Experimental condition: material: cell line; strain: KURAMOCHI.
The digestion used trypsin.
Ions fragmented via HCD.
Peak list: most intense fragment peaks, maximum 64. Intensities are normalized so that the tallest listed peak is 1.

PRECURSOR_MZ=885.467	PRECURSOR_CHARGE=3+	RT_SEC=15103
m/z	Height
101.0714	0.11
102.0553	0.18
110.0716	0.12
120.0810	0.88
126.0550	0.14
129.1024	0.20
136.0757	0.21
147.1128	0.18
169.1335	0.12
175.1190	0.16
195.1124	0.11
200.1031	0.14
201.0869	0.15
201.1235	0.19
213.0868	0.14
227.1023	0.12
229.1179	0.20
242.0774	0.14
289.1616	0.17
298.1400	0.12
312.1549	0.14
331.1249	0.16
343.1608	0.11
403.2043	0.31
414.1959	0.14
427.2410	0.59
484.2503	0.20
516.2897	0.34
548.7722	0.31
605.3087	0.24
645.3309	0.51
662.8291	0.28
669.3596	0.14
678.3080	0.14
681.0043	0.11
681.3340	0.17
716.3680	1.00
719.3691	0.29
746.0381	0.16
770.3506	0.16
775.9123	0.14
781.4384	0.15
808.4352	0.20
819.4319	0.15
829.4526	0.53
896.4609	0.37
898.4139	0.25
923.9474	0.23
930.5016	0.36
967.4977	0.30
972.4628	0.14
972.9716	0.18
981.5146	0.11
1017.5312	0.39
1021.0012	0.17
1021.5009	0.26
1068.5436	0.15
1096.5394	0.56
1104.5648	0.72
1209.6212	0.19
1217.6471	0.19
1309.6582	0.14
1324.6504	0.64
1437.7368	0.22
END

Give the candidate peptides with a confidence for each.
[+43.0058]-GGLRPGSLDAEIDLLSSTLAELNGGR (prob. 99%)

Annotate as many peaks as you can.
716.3680,y7
1104.5648,y11
1324.6504,b13
427.2410,b4
1096.5394,b11
829.4526,y8
645.3309,y6
1017.5312,y10
896.4609,b9
930.5016,y9
516.2897,y5
403.2043,y4
548.7722,b11++
967.4977,b10
719.3691,b14++
662.8291,b13++
605.3087,b12++
1437.7368,b14
229.1179,int. LD
484.2503,b10++
1217.6471,y12
1209.6212,b12
201.1235,int. SL
102.0553,Imm-E
289.1616,y3
175.1190,y1
781.4384,b8
819.4319,b16++
201.0869,int. AE
1068.5436,a11
414.1959,int. ELNG
775.9123,b15++

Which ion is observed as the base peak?
At m/z 716.3680: y7, corresponding to the last 7 residues (AELNGGR), charge 1+.